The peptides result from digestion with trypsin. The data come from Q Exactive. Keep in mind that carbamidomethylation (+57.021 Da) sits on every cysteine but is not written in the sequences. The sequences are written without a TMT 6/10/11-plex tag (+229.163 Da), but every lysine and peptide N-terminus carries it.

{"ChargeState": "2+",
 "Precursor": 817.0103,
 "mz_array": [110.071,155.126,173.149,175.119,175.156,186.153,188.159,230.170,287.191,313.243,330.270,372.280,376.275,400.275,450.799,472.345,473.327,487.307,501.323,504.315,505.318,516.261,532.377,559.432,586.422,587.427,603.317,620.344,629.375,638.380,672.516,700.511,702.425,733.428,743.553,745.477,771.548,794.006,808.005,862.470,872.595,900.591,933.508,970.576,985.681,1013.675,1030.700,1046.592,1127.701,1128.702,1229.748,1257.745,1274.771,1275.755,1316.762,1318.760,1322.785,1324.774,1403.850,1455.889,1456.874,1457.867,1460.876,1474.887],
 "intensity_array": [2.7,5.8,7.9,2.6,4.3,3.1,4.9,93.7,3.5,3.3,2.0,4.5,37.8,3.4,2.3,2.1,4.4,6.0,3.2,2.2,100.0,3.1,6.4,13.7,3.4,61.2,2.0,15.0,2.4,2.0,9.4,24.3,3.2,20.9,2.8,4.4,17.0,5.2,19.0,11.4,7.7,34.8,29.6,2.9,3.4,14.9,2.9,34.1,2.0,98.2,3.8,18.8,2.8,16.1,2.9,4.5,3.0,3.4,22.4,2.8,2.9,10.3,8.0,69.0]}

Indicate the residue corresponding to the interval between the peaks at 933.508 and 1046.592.
Gap 113.084: leucine or isoleucine (L/I), residue mass 113.084.

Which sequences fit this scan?
* KIAELDEK, 99%

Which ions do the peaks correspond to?
y1 +K = 376.28 | y2 +E = 505.32 | y3 +D = 620.34 | y4 +L = 733.43 | y5 +E = 862.47 | y6 +A = 933.51 | y7 +I = 1046.59 | b1 +K = 587.43 | b2 +I = 700.51 | b3 +A = 771.55 | b4 +E = 900.59 | b4^2 = 450.80 | b5 +L = 1013.68 | b6 +D = 1128.70 | b7 +E = 1257.75 | b7^2 = 629.38 | y2-H2O = 487.31 | y3-NH3 = 603.32 | a1 = 559.43 | a2 = 672.52 | a3 = 743.55 | a4 = 872.60 | a5 = 985.68 | a7 = 1229.75 | precursor-H2O^2 = 808.01 | whole tag = 230.17